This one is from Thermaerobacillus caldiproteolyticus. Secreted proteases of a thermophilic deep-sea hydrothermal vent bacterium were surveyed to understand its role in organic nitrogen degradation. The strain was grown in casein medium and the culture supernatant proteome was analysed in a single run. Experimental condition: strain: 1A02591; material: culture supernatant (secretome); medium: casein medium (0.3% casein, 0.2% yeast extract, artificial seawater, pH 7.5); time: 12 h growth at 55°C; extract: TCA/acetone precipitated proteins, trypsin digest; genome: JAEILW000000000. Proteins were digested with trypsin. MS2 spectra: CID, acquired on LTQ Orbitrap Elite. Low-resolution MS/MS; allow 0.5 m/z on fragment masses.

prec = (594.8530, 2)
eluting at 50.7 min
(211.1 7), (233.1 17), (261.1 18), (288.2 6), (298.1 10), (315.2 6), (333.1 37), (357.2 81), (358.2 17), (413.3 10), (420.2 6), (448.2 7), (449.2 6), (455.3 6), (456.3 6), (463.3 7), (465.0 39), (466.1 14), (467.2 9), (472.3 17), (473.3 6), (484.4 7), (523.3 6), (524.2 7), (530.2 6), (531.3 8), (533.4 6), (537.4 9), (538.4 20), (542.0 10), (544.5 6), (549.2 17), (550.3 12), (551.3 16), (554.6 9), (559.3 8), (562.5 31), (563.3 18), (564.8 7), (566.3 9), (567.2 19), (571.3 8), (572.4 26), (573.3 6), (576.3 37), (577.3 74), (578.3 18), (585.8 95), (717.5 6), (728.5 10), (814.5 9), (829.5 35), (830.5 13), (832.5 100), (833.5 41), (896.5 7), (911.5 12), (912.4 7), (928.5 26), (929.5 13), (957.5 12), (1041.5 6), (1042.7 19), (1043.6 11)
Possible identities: {"LFVTQKDPIK": "high, 99%"}
Modified residues: none | Mass error: +0.0 ppm | Intensity explained: 55% | Bond coverage: 7 of 9 | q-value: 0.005 | From protein: DUF47 domain-containing protein (HNR31_002399, A0A7V9Z7X2) | Residues: 164-173 | Taxon: Thermaerobacillus caldiproteolyticus | Neutral mass: 1187.691 Da | Order not fixed by the main ion series: Q5-K6, P8-I9
Assigned peaks: a2 at 233.1, b2 at 261.1, y3 at 357.2, y3 iso1 at 358.2, y4-NH3 at 455.3, y8(2+) at 465.0, y4 at 472.3, y4 iso1 at 473.3, y9(2+) at 538.4, b5-H2O at 571.3, b5-NH3 at 572.4, b5-NH3 iso1 at 573.3, parent-H2O(2+) at 585.8, b6 at 717.5, y6 at 728.5, b7-H2O at 814.5, y7 at 829.5, y7 iso1 at 830.5, b7 at 832.5, b7 iso1 at 833.5, b8-H2O or y8-NH3 at 911.5, y8 at 928.5, b9 at 1042.7, b9 iso1 at 1043.6